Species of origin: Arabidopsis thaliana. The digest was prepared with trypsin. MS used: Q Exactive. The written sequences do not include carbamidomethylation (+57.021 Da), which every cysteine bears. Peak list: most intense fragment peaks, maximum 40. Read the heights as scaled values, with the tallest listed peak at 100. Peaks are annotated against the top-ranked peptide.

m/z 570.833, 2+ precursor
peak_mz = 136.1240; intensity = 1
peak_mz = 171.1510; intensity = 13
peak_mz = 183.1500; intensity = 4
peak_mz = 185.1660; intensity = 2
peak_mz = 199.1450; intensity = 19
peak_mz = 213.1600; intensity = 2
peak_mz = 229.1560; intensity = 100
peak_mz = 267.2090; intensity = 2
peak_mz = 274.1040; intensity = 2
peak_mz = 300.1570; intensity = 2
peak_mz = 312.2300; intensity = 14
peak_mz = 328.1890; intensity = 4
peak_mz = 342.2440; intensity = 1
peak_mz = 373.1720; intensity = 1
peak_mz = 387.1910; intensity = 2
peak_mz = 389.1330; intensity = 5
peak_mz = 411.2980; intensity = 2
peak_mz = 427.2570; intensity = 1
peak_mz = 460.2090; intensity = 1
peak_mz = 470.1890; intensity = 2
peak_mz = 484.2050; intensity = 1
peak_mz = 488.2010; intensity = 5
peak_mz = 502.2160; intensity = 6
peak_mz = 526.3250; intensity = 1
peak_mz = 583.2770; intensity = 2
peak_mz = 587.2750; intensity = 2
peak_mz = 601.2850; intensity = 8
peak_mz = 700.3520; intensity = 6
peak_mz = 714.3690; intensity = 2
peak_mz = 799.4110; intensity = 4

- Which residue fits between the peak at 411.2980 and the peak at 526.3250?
  Between the peaks lies a gap of 115.0270, matching aspartate (D), for which the residue mass is 115.0269.

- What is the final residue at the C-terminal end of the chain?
  That is leucine or isoleucine (L/I).

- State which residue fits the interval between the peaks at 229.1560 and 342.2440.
  Subtraction gives 113.0880, which matches the residue mass of leucine or isoleucine (L/I) (113.0841).

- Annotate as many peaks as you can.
  y2: 229.1560
y3: 342.2440
b2: 199.1450
b3: 312.2300
b4: 411.2980
b5: 526.3250
a2: 171.1510
internal VI-CO: 185.1660
internal VI: 213.1600
internal SGE: 274.1040
internal GEL: 300.1570
internal IVD: 328.1890
internal SGEL: 387.1910
internal DSGE: 389.1330
internal VIVD: 427.2570

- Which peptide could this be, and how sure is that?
  VVIVDSGELPL (99%)

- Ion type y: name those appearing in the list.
  y2 and y3.

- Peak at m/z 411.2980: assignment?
  Peak m/z 411.2980 -> b4: the first 4 residues (VVIV), charge 1+.